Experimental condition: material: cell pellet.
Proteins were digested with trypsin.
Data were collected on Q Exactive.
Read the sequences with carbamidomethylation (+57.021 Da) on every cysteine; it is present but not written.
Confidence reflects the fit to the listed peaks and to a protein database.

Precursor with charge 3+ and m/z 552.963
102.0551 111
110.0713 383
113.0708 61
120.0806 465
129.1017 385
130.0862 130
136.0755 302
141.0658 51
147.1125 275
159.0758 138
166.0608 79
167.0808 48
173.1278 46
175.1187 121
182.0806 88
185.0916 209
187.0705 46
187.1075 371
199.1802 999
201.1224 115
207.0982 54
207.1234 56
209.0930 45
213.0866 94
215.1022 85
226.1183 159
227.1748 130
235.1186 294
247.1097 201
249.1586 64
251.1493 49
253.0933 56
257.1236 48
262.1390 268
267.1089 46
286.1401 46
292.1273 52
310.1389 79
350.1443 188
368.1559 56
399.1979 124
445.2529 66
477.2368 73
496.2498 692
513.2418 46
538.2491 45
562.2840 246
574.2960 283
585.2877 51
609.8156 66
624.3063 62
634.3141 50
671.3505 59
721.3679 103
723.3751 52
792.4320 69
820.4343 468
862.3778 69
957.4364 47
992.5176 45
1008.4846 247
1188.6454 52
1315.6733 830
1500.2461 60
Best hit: LIDPPLHEFVPHDK
Certainty: 99%
Next best: none
Molecular formula: C78H117N19O21
Calculated mass: 1655.8671 Da
Share of listed intensity explained: 64%
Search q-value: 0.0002
Identified fragments: 147.11 (y1), 262.14 (y2), 399.20 (y3), 496.25 (y4), 1008.48 (y8), 609.82 (y10^2), 1315.67 (y11), 227.17 (b2), 129.10 (y1-H2O), 130.09 (y1-NH3), 199.18 (a2), 185.09 (DP-CO internal), 207.12 (PH-CO internal), 213.09 (DP internal), 235.12 (PH internal), 251.15 (LH internal), 253.09 (HD internal), 267.11 (HE internal), 310.14 (DPP internal), 350.14 (PHD internal), 445.25 (PPLH internal), 513.24 (HEFV internal), 574.30 (PPLHE internal), 721.37 (PPLHEF internal), 102.06 (imm. E), 110.07 (imm. H), 120.08 (imm. F)